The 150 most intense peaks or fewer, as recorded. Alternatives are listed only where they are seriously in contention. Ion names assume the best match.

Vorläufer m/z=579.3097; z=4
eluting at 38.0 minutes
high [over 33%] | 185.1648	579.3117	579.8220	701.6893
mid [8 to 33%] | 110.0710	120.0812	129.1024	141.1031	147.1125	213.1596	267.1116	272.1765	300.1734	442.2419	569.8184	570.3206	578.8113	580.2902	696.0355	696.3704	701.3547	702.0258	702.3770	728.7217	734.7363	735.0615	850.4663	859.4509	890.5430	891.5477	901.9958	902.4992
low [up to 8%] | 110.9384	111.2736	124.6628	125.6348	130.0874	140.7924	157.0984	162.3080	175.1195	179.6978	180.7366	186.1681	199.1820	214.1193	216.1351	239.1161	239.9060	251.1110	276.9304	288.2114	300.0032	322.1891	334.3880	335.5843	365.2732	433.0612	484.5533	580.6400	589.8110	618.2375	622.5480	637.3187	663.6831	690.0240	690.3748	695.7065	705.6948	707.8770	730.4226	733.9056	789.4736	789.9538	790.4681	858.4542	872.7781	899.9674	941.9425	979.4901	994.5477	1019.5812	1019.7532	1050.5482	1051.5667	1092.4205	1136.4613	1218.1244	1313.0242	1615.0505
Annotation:
147.1125	y1 +K
979.4901	y8
589.8110	y10^2 +KA
858.4542	y15^2
701.3547	y19^3
213.1596	b2 +LV
129.1024	y1-18
130.0874	y1-17
185.1648	a2
110.0710	immonium H
120.0812	immonium F
186.1681	a2 M+1
701.6893	y19^3 M+1
702.0258	y19^3 M+2
Suggested sequence: LVNGQSHISLSKAEFQDALEK
Conf.: very likely, 90%
Elemental formula: C101H164N28O34 | Monoisotopic mass: 2313.1965 Da | Backbone bonds with an ion: 5 of 20

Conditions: The sample derives from Homo sapiens. The peptides come from proteins digested with trypsin. Fragmentation method: HCD.